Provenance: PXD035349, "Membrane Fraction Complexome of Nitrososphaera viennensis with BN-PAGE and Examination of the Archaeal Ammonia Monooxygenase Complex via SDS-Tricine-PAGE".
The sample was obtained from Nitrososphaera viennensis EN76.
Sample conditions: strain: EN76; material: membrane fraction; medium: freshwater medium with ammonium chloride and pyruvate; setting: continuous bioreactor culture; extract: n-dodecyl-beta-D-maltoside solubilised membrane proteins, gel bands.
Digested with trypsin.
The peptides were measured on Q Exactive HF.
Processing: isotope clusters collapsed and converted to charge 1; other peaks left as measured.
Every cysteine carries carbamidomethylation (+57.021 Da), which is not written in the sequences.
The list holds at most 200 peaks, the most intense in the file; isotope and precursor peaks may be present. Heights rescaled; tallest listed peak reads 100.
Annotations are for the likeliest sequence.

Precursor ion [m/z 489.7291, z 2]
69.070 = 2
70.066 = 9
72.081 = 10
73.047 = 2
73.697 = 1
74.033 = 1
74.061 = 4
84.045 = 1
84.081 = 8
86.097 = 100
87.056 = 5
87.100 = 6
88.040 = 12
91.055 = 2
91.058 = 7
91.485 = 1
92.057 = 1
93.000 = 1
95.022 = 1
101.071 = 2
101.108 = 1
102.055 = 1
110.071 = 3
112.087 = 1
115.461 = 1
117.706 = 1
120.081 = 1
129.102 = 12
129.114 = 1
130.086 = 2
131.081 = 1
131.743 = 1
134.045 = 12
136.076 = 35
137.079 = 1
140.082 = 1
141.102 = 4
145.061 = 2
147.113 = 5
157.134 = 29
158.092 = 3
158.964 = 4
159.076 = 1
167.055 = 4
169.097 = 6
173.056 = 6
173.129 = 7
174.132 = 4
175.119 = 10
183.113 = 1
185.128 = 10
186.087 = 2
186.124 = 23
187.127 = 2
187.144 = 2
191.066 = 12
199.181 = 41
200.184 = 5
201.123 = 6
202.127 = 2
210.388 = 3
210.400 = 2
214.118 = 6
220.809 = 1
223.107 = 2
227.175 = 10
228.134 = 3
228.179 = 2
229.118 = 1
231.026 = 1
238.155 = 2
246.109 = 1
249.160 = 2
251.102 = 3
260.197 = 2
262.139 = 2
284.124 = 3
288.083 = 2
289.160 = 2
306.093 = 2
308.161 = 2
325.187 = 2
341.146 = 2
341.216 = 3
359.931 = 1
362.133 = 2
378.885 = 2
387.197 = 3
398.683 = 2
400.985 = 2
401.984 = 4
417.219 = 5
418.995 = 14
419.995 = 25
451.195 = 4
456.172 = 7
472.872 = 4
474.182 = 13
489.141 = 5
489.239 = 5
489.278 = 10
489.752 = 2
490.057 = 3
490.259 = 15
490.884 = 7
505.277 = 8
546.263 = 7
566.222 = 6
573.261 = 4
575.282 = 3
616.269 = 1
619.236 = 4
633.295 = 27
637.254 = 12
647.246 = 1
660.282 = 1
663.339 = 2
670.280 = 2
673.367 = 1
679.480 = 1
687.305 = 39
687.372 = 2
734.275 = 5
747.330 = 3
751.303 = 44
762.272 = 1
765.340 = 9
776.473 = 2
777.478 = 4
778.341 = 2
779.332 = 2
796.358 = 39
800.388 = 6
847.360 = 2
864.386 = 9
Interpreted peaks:
y1	134.045
y2	191.066
y3	306.093
y5	474.182
y7	765.340
b2	214.118
b4	505.277
b6	673.367
y2-H2O	173.056
y3-H2O	288.083
y5-H2O	456.172
y6-H2O	619.236
y7-H2O	747.330
b3-NH3	325.187
a1	87.056
a2	186.124
int. PAD	284.124
int. PADG	341.146
P immonium	70.066
V immonium	72.081
K-NH3 immonium	84.081
D immonium	88.040
K immonium	101.108
Y immonium	136.076
Y immonium isotope	137.079
a2 isotope	187.127
Leading candidate: NVKYPADGD (0.85) / anything else (0.15)
Monoisotopic mass: 977.4454 Da | Precursor mass error: -1.8 ppm | Matched intensity: 22% | Cleavages seen: 5 of 8 | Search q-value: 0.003 | Organism: Nitrososphaera viennensis | Stretches of unproven order: N1-V2, K3-Y4, P5-A6